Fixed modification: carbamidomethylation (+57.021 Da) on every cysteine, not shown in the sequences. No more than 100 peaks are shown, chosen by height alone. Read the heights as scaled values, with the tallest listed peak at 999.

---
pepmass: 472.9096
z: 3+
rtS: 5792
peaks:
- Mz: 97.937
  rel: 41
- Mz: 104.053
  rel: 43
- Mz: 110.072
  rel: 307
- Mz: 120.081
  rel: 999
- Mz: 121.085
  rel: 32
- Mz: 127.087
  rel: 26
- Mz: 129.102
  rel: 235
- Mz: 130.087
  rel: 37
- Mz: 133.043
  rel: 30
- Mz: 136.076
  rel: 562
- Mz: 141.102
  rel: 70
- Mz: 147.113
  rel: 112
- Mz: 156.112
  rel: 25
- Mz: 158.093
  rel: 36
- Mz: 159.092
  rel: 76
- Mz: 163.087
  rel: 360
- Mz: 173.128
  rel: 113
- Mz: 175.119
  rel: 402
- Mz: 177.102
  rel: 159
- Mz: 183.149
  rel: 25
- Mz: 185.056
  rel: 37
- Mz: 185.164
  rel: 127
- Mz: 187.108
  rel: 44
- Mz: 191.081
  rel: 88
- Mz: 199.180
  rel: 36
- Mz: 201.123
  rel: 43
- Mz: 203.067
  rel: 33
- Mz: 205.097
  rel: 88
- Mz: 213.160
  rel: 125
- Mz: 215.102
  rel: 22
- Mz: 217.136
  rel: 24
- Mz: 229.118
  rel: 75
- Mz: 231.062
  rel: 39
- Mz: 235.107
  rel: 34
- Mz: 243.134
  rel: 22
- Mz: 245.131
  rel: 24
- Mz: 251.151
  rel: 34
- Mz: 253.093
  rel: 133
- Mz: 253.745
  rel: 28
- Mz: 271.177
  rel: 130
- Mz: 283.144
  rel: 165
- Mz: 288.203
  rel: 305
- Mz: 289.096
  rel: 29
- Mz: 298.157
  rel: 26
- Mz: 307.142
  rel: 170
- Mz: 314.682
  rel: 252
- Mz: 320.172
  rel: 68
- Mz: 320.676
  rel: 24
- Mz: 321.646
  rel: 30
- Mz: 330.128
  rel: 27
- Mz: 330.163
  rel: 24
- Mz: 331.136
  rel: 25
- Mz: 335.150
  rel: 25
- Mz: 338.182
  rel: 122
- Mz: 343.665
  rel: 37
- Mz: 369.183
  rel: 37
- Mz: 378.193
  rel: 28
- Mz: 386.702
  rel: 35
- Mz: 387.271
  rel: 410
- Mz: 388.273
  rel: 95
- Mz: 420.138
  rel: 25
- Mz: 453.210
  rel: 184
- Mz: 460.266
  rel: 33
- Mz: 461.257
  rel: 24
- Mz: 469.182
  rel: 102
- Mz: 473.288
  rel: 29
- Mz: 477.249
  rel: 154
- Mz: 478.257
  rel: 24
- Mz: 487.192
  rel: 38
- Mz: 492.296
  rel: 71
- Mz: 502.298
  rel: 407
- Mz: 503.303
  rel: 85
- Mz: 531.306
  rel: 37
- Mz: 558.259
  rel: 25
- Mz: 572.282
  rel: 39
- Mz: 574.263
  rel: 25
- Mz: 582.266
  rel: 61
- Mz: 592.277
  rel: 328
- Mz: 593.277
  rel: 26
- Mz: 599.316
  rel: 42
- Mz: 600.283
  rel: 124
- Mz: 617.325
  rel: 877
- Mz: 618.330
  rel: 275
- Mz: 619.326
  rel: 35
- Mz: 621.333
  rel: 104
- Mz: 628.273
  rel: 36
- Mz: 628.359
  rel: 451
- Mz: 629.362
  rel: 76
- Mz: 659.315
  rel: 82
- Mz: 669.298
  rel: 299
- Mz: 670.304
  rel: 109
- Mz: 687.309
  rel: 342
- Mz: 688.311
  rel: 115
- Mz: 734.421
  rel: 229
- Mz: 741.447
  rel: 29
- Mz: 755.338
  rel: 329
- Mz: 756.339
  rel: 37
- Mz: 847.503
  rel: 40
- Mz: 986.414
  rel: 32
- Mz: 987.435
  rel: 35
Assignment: SLHDFSIDDVLR, very strong
Molecular formula: C62H97N17O21
Calculated mass: 1415.7045 Da
Precursor mass error: +1.7 ppm
Source protein: Insulin-degrading enzyme (NEMVEDRAFT_v1g230057, A7SEX7)
Labelled peaks: y1 = 175.119 | y2 = 288.203 | y3 = 387.271 | y4 = 502.298 | y5 = 617.325 | b2 = 201.123 | b3 = 338.182 | b4 = 453.210 | b5 = 600.283 | b6 = 687.309 | y1-17 = 158.093 | y2-17 = 271.177 | y5-18 = 599.316 | b3-18 = 320.172 | b5-18 = 582.266 | b6-18 = 669.298 | b6-18^2 = 335.150 | a2 = 173.128 | a5 = 572.282 | a6 = 659.315 | internal VL-28 = 185.164 | internal DV-28 = 187.108 | internal DD-28 = 203.067 | internal VL = 213.160 | internal DV = 215.102 | internal ID = 229.118 | internal DD = 231.062 | internal FS = 235.107 | internal LH = 251.151 | internal HD = 253.093 | internal DDV = 330.128 | internal HDFS = 487.192 | imm(H) = 110.072 | imm(F) = 120.081 | imm(F) iso1 = 121.085 | y3 iso1 = 388.273 | y4 iso1 = 503.303 | y5 iso1 = 618.330 | b6-18 iso1 = 670.304 | b6 iso1 = 688.311

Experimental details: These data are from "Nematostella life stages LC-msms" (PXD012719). Source species: Nematostella vectensis. The sample was digested using trypsin. The spectra come from Q Exactive, and fragmentation was by HCD.